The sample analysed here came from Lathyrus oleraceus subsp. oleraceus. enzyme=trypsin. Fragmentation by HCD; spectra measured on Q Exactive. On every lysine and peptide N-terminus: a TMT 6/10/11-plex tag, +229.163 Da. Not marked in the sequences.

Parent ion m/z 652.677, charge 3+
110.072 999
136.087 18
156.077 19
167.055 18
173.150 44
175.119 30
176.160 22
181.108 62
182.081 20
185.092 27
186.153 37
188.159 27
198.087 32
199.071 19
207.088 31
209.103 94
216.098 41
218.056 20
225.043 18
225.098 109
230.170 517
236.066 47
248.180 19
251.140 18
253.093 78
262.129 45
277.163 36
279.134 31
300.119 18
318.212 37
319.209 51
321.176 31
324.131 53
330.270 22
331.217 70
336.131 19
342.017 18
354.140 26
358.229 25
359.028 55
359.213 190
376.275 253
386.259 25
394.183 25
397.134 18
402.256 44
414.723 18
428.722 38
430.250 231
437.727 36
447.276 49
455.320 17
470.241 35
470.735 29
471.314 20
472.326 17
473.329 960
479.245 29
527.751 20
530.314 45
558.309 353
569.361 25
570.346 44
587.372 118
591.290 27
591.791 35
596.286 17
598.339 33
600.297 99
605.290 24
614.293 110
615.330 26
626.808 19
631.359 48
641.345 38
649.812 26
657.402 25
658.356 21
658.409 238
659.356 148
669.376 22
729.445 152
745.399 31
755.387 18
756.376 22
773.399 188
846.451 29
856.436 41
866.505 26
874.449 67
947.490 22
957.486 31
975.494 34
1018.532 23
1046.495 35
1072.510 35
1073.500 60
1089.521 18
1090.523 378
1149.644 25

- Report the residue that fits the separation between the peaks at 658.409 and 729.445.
  The residue mass of alanine (A) is 71.037, which matches the gap of 71.036.

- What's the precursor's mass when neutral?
  Take the m/z, subtract 1.00728, multiply what remains by 3, and you get 1955.009 Da.

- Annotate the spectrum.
  110.072 = H immonium; 181.108 = int HA-CO; 198.087 = int TN-H2O; 209.103 = int HA; 216.098 = int TN; 225.098 = int DH-CO; 230.170 = intact tag; 253.093 = int DH; 324.131 = int DHA; 331.217 = a(1); 336.131 = int TDH-H2O; 354.140 = int TDH; 359.213 = b(1); 376.275 = y(1); 394.183 = int HAAN; 402.256 = a(2); 430.250 = b(2); 455.320 = y(2)-H2O; 473.329 = y(2); 530.314 = a(3); 558.309 = b(3); 569.361 = y(3)-H2O; 570.346 = y(3)-NH3; 587.372 = y(3); 605.290 = b(9)-H2O 2+; 614.293 = b(9) 2+; 631.359 = a(4); 641.345 = b(4)-H2O; 649.812 = b(10) 2+; 658.409 = y(4); 659.356 = b(4); 729.445 = y(5); 745.399 = a(5); 755.387 = b(5)-H2O; 756.376 = b(5)-NH3; 773.399 = b(5); 846.451 = a(6); 856.436 = b(6)-H2O; 866.505 = y(6); 874.449 = b(6); 957.486 = b(7)-H2O; 975.494 = b(7); 1072.510 = b(8)-H2O; 1073.500 = b(8)-NH3; 1090.523 = b(8)

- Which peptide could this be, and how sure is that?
  EAQTNTTDHAANPK - 99%

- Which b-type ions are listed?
  b1, b2, b3, b4, b5, b6, b7, b8, b9 and b10.

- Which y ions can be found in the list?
  y1, y2, y3, y4, y5 and y6.

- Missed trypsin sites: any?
  No.

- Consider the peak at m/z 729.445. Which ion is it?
  What appears at m/z 729.445 is y(5), namely the last 5 residues (AANPK), charge 1+.